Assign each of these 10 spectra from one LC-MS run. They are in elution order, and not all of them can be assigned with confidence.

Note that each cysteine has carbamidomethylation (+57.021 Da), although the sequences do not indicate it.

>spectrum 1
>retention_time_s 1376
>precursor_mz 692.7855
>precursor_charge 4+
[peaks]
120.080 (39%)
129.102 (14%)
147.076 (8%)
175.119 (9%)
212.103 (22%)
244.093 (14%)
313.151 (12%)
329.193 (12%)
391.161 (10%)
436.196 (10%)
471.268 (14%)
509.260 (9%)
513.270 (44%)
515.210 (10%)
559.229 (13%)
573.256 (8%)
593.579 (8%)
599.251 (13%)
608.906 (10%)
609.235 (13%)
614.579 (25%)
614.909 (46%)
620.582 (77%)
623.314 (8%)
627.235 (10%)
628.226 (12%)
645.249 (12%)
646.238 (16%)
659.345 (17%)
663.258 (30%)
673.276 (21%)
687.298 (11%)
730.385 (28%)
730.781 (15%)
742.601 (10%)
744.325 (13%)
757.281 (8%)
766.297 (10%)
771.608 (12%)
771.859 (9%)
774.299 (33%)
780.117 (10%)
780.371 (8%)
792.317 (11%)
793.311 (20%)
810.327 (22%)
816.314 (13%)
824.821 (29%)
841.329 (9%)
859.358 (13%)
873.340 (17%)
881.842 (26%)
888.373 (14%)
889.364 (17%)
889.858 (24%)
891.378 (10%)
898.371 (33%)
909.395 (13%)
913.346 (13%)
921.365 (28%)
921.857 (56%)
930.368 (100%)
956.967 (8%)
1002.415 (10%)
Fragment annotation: y1 (175.12), y3 (436.20), y4 (573.26), y5 (687.30), y7 (888.37), y8 (1002.42), y9^2 (559.23), y12^2 (730.78), y13^2 (774.30), y14^2 (824.82), y15^2 (881.84), y16^2 (930.37), y16^3 (620.58), b7 (663.26), b8 (810.33), b9 (909.40), y4-CH4SO (509.26), y14-NH3^2 (816.31), y16-CH4SO^2 (898.37), y16-H2O^2 (921.37), y16-NH3^2 (921.86), b3-H2O (244.09), b7-H2O (645.25), b8-H2O (792.32), b9-H2O (891.38), a2 (147.08), int(PN) (212.10), int(PNT) (313.15), int(NEF) (391.16), int(PNTSD) (515.21), F immonium (120.08)
First choice: SSSASNEFVPNTSDNNN[Deamidated]NSNNHNM[Oxidation]R [possible]; or SSSASNEFVPNTSDN[Deamidated]NNNSNNHNM[Oxidation]R [unlikely]; or SSSASNEFVPNTSDNN[Deamidated]NNSNNHNM[Oxidation]R [unlikely]
Localization is not certain.

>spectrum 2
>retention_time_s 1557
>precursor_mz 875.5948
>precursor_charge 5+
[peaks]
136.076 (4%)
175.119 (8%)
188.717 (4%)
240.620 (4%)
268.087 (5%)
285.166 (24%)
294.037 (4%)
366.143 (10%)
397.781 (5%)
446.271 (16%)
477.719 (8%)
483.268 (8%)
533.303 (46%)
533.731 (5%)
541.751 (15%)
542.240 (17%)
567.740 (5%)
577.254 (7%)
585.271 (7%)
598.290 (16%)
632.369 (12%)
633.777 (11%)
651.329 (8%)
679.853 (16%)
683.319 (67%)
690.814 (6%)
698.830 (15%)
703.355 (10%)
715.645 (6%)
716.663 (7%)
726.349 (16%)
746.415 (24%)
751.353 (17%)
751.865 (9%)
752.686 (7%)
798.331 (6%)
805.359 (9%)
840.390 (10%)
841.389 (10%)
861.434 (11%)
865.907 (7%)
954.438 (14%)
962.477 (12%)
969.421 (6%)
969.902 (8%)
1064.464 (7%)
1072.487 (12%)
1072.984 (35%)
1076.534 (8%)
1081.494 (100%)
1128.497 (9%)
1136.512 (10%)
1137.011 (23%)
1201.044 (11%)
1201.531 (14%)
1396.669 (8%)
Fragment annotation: y1 (175.12), y4 (446.27), y5 (533.30), y6 (632.37), y7 (746.42), y8 (861.43), y9 (962.48), y10 (1076.53), y20^2 (1081.49), b2 (285.17), b4 (483.27), b5 (598.29), b6 (726.35), b7 (840.39), b8 (954.44), b8^2 (477.72), b9^2 (541.75), b10^2 (585.27), b12 (1396.67), b12^2 (698.83), y20-H2O^2 (1072.49), y20-NH3^2 (1072.98), y21-H2O^2 (1136.51), y21-NH3^2 (1137.01), y22-NH3^2 (1201.04), b11-NH3^2 (633.78), b18-NH3^2 (969.42), Y immonium (136.08), b7 M+1 (841.39)
First choice: RQPTDQNNQSNLN[Deamidated]GGNNTQQPGTNSHYNNTNTDNVSGLTR via the M+2 peak [possible]; or RQPTDQNNQSNLNGGNN[Deamidated]TQQPGTNSHYNNTNTDNVSGLTR via the M+2 peak [unlikely]; or RQPTDQNNQSNLNGGN[Deamidated]NTQQPGTNSHYNNTNTDNVSGLTR via the M+2 peak [unlikely]; or RQPTDQNNQSNLNGGNNTQQPGTNSHYNNTNTDNVSGLTR via the M+3 peak [unlikely]
A deamidated peptide is hard to tell from a heavier isotope of the unmodified one.

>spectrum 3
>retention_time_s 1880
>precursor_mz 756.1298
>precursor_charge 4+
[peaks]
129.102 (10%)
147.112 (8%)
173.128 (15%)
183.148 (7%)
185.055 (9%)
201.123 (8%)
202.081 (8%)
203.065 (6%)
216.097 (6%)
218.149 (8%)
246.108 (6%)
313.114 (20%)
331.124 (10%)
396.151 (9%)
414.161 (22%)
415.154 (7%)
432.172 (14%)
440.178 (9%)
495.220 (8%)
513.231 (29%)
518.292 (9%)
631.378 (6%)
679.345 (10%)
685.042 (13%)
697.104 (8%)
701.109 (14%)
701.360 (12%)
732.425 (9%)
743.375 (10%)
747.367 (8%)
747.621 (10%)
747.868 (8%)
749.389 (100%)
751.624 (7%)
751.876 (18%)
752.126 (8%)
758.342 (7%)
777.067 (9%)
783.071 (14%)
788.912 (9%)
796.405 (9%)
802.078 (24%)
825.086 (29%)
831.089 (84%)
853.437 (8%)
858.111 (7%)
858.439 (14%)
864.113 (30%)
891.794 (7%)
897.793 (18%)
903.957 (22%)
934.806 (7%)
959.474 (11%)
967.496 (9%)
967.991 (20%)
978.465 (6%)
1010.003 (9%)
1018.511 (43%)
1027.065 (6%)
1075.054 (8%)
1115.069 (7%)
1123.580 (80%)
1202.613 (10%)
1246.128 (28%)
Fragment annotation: y1 (147.11), y2 (218.15), y5 (518.29), y6 (631.38), y7 (732.43), y14^2 (788.91), y15^2 (853.44), y16^2 (903.96), y17^2 (967.99), y18^2 (1018.51), y18^3 (679.35), y19^2 (1075.05), y20^2 (1123.58), y20^3 (749.39), y21^3 (783.07), y22^2 (1202.61), y22^3 (802.08), y23^2 (1246.13), y23^3 (831.09), y24^3 (864.11), y25^3 (897.79), b2 (203.07), b3 (331.12), b4 (432.17), b18^2 (959.47), y1-H2O (129.10), y2-NH3 (201.12), y18-NH3^2 (1010.00), y20-NH3^2 (1115.07), b2-H2O (185.06), b3-H2O (313.11), b4-H2O (414.16), b5-H2O (513.23), prec-H2O^4 (751.62), prec-NH3^4 (751.88), int(SN) (202.08), int(SQ) (216.10), int(SGT) (246.11), prec-NH3^4 M+1 (752.13)
First choice: N[Deamidated]SQTVSGTPITQTESKKEENETISNVAK [probable]; or NSQ[Deamidated]TVSGTPITQTESKKEENETISNVAK [unlikely]
Localization is not certain.
Intensity explained: 75%

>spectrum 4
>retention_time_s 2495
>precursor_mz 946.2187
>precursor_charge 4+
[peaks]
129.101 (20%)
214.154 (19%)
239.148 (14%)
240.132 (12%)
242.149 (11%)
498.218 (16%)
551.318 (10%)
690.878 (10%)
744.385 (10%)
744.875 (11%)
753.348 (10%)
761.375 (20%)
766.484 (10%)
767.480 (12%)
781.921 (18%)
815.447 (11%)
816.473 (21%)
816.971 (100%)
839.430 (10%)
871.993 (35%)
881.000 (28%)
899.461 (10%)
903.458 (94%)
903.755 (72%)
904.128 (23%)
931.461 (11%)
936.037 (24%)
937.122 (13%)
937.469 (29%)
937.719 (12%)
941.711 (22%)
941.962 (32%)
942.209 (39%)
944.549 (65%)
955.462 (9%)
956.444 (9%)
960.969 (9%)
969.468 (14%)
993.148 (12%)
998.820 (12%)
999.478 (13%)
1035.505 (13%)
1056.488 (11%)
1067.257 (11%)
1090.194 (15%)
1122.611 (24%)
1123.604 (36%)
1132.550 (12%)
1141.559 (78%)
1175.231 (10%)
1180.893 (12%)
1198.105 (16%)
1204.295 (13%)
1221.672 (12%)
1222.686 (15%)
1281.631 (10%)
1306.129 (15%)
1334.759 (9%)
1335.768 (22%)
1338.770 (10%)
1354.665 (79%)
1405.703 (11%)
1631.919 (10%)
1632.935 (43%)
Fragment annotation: y12 (1405.70), y16^2 (931.46), y18^2 (1035.51), y20^2 (1141.56), y20^3 (761.38), y21^2 (1198.11), y23^2 (1306.13), y24^2 (1354.67), y24^3 (903.46), y25^3 (937.12), y27^3 (998.82), y33^3 (1180.89), b2 (242.15), y1-H2O (129.10), y20-H2O^2 (1132.55), b5-NH3 (498.22), b10-H2O (955.46), b10-NH3 (956.44), b11-H2O (1056.49), a2 (214.15), prec-H2O^4 (941.71), prec-NH3^4 (941.96), prec-NH3^4 M+1 (942.21)
First choice: QLGN[Deamidated]TSSVANTPSEIPDAHKAEQEDIIEKTESVDK [possible]; or QLGNTSSVANTPSEIPDAHKAEQEDIIEKTESVDK via the M+1 peak [unlikely]
A deamidated peptide is hard to tell from a heavier isotope of the unmodified one.

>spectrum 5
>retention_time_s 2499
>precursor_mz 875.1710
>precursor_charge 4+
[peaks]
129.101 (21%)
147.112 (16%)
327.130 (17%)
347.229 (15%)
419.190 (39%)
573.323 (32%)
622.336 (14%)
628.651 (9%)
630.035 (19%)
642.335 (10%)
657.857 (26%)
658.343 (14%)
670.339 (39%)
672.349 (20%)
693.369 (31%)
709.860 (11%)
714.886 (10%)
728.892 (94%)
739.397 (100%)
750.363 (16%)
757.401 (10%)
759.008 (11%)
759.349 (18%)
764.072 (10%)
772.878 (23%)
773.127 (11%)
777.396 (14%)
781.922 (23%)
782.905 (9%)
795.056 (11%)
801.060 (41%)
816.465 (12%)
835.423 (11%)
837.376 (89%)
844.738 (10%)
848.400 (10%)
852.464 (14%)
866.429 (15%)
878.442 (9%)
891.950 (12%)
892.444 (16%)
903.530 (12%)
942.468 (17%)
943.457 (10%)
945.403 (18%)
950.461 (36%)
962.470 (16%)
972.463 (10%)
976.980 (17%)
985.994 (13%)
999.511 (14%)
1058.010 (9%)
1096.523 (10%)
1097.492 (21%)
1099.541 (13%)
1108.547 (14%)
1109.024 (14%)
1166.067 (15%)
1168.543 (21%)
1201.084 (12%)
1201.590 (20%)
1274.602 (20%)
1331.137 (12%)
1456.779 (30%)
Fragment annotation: y1 (147.11), y3 (347.23), y5 (573.32), y7 (837.38), y7^2 (419.19), y8 (950.46), y9 (1097.49), y10 (1168.54), y31^3 (1096.52), b11^2 (622.34), b12^2 (657.86), b13^2 (693.37), b14 (1456.78), b14^2 (728.89), b17^2 (891.95), b18^2 (942.47), b18^3 (628.65), b19^2 (985.99), b21^2 (1058.01), b22^2 (1108.55), b24^2 (1201.08), b24^3 (801.06), b25^2 (1274.60), b26^2 (1331.14), y1-H2O (129.10), y6-H3PO4 (642.34), y7-H3PO4 (739.40), y9-H3PO4 (999.51), y19-H3PO4^2 (972.46), b19-H2O^2 (976.98), b22-H2O^2 (1099.54), int(PND) (327.13), b17^2 M+1 (892.44), b24^2 M+1 (1201.59)
First choice: LPGKVNTKEEFAAAPNDTSSGTNAM[Oxidation]LPS[Phospho]PESLK [confident]
Intensity explained: 67%

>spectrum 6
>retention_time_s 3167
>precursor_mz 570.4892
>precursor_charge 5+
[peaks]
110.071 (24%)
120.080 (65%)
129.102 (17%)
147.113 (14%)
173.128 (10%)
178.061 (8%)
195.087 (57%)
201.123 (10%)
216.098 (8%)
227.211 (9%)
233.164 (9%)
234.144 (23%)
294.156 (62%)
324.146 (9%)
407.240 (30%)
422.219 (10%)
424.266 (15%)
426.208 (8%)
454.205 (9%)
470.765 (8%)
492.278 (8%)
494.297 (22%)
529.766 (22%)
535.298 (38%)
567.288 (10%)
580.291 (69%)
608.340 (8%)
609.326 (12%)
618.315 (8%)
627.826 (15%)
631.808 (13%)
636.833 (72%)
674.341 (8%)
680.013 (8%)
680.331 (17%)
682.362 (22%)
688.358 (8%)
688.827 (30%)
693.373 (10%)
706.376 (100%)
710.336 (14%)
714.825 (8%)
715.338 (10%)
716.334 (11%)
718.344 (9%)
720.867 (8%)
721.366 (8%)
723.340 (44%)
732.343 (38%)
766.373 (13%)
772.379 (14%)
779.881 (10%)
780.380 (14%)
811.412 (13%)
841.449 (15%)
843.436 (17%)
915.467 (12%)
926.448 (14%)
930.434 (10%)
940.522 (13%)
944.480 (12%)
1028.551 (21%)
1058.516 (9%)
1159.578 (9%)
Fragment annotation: y1 (147.11), y2 (234.14), y4 (494.30), y5 (609.33), y6 (706.38), y7 (843.44), y7^2 (422.22), y8 (944.48), y9 (1058.52), y9^2 (529.77), y10 (1159.58), y10^2 (580.29), y11^2 (636.83), y12^2 (693.37), y17^3 (680.01), b2 (195.09), b3 (294.16), b4 (407.24), b5 (535.30), b6 (682.36), b7 (811.41), b10^2 (631.81), b11^2 (688.83), b12^2 (732.34), y1-H2O (129.10), y11-H2O^2 (627.83), b12-H2O^2 (723.34), b13-H2O^2 (779.88), b13-NH3^2 (780.38), int(SL-CO) (173.13), int(SL) (201.12), int(TN) (216.10), int(WH) (324.15), int(TNTH) (454.21), H immonium (110.07), F immonium (120.08)
First choice: GHVLQFEWHQNSLLTNTHPN[Deamidated]FLSK [confident]
Intensity explained: 76%

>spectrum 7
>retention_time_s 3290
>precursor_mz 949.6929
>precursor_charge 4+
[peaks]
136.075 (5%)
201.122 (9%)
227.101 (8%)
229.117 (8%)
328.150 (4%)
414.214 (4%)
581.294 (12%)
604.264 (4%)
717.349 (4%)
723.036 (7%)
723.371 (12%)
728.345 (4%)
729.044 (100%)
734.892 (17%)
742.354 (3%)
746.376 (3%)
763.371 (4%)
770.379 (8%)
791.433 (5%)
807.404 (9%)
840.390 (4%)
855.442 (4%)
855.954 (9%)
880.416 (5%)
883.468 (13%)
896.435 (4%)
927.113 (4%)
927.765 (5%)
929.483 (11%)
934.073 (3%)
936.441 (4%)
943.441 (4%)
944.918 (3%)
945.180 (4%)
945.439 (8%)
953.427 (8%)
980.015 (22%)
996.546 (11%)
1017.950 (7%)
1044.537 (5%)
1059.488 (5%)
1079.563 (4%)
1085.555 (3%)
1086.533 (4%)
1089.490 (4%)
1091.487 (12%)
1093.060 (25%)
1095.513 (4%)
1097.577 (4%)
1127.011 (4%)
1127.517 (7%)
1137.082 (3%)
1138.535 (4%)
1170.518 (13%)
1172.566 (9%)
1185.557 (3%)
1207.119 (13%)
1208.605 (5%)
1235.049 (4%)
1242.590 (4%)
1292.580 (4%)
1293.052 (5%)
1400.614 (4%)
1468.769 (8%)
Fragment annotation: y10 (1089.49), y17^2 (953.43), y18^2 (1017.95), y19^2 (1091.49), y20^2 (1127.01), y21^2 (1170.52), y22^2 (1235.05), b3 (414.21), b6 (770.38), b7 (883.47), b8 (996.55), b9 (1097.58), b12^2 (728.35), b14^2 (807.40), b16^2 (945.44), y19-CH4SO^2 (1059.49), b13-NH3^2 (763.37), b16-H2O^2 (936.44), prec-H2O^4 (944.92), prec-NH3^4 (945.18), Y immonium (136.08), y20^2 M+1 (1127.52)
First choice: YIHLNELLTNDESAFENLM[Oxidation]GN[Deamidated]RNNHNSNTSTSK via the M+1 peak [likely]

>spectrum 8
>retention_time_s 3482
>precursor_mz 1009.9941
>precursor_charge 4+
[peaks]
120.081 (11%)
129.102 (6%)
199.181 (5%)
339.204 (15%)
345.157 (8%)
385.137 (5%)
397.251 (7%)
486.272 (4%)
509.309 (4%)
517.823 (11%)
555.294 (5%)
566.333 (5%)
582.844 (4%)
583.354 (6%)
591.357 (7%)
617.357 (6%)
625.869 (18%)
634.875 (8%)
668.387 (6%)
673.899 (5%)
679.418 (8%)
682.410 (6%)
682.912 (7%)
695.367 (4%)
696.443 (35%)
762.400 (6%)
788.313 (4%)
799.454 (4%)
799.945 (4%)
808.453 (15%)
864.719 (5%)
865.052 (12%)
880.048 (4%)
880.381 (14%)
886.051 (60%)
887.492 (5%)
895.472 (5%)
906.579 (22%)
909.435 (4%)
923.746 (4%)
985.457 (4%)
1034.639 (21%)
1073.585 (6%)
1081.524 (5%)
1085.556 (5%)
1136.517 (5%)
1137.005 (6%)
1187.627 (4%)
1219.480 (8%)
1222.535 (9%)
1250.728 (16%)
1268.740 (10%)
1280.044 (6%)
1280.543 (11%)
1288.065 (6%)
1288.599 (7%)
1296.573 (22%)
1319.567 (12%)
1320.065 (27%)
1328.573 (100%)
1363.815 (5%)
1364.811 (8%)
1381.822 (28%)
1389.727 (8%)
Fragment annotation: y7 (762.40), y8 (909.44), y10 (1081.52), y21^2 (1136.52), y23^2 (1222.54), y24^2 (1280.04), y25^2 (1328.57), y25^3 (886.05), y26^3 (923.75), b5 (583.35), b6 (696.44), b7^2 (397.25), b8 (906.58), b9 (1034.64), b9^2 (517.82), b10^2 (591.36), b11 (1268.74), b11^2 (634.88), b12 (1381.82), y1-H2O (129.10), y25-CH4SO^2 (1296.57), y25-H2O^2 (1319.57), y25-NH3^2 (1320.07), b3-NH3 (339.20), b5-NH3 (566.33), b6-NH3 (679.42), b9-NH3^2 (509.31), b10-NH3^2 (582.84), b11-H2O (1250.73), b11-H2O^2 (625.87), b12-H2O (1363.82), b12-H2O^2 (682.41), int(PN[Deamidated]GD) (385.14), int(PLQF) (486.27), F immonium (120.08), b12-H2O^2 M+1 (682.91), y24^2 M+1 (1280.54)
First choice: KLNLNLPLQFSLPN[Deamidated]GDNSTTTNTDQNNATM[Oxidation]GEETAKK [likely]

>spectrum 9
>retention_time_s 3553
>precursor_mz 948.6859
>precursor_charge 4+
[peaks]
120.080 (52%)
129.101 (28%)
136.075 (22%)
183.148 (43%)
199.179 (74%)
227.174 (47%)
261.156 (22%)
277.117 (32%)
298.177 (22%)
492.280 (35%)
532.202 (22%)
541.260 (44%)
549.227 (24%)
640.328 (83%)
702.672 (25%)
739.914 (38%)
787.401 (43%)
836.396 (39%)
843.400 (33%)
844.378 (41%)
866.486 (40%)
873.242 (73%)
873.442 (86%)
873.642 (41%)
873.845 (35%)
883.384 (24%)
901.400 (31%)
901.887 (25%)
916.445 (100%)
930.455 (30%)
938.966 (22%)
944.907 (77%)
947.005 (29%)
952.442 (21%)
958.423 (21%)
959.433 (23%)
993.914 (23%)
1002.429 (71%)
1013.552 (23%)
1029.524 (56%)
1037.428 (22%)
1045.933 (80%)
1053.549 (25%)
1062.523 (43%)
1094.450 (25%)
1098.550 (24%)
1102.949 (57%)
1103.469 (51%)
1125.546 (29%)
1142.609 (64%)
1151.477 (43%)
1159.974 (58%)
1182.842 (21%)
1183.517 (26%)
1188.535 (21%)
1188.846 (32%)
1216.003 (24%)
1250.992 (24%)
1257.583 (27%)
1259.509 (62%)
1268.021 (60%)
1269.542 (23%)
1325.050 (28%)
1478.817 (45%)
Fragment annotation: y2 (261.16), y7 (843.40), y8 (958.42), y11 (1257.58), y15^2 (844.38), y16^2 (901.40), y17^2 (944.91), y18^2 (1002.43), y19^2 (1045.93), y20^2 (1102.95), y21^2 (1159.97), y23^2 (1268.02), y24^3 (883.38), y32^3 (1188.54), b2 (227.17), b8 (866.49), b9 (1013.55), b10 (1142.61), y1-H2O (129.10), y10-NH3 (1183.52), y18-NH3^2 (993.91), y19-NH3^2 (1037.43), y20-NH3^2 (1094.45), y21-NH3^2 (1151.48), y22-NH3^2 (1216.00), y23-NH3^2 (1259.51), a2 (199.18), int(FE) (277.12), int(PLS) (298.18), int(PLSNE) (541.26), int(PLSNEV) (640.33), F immonium (120.08), y8 M+1 (959.43)
First choice: ILPLSNEVFEISENNSDSNSNNN[Deamidated]GNKDSSFNFNK via the M+2 peak [possible]; or ILPLSNEVFEISENNSDSNSN[Deamidated]NNGNKDSSFNFNK via the M+2 peak [unlikely]; or ILPLSNEVFEISENNSDSNSNN[Deamidated]NGNKDSSFNFNK via the M+2 peak [unlikely]; or ILPLSNEVFEISENNSDSN[Deamidated]SNNNGNKDSSFNFNK via the M+2 peak [unlikely]

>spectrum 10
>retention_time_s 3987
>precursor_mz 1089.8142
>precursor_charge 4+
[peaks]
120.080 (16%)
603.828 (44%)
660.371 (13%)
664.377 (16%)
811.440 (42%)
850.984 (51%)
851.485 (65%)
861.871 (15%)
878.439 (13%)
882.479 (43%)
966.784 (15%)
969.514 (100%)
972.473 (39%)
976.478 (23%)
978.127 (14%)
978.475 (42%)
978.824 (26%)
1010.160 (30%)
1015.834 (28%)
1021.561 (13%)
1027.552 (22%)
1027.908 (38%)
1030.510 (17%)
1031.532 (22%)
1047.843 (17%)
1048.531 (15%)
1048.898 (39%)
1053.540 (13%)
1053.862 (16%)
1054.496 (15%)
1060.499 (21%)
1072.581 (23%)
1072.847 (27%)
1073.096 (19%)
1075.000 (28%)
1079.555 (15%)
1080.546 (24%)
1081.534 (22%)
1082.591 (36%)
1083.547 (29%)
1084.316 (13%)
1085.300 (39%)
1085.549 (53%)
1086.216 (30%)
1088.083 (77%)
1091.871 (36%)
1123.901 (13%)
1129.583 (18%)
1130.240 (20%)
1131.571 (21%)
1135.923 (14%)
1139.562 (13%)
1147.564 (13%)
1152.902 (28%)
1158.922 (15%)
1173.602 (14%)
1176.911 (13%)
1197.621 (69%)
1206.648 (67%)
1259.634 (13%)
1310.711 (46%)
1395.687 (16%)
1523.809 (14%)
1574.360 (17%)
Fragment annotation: y5 (664.38), y6 (811.44), y7 (882.48), y8 (969.51), y9 (1082.59), y10 (1197.62), y11 (1310.71), y18^2 (1031.53), y28^3 (1072.58), b20^2 (1147.56), b26^3 (978.13), b27^3 (1015.83), b28^3 (1053.54), b29^3 (1091.87), b30^3 (1129.58), b15-NH3^2 (861.87), b19-NH3^2 (1075.00), prec-NH3^4 (1085.30), F immonium (120.08), prec-NH3^4 M+1 (1085.55)
First choice: QDGSYTYHSTNKDNKAELIKPIQNGEIIDISAFTQFLR via the M+1 peak [possible]; or QDGSYTYHSTNKDNKAELIKPIQN[Deamidated]GEIIDISAFTQFLR [unlikely]
A deamidated peptide is hard to tell from a heavier isotope of the unmodified one.

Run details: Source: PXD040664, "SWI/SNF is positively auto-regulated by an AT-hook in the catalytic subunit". The sample comes from Saccharomyces cerevisiae. FLAG-purified SWI/SNF with 29N59 nucleosomes and Gal4-VP16, BS3 crosslinked, TCA precipitated, reduced, alkylated, trypsin digested, C18 desalted, strong cation exchange fractionated; LTQ Orbitrap Elite; pLink and Nexus crosslink search. Experimental condition: material: purified SWI/SNF complex bound to nucleosomes; treatment: BS3 crosslinking; dose: 115 uM BS3; time: 2 h crosslinking. Enzymatic digestion was performed using trypsin. Fragment spectra were generated by HCD and measured on LTQ Orbitrap Elite.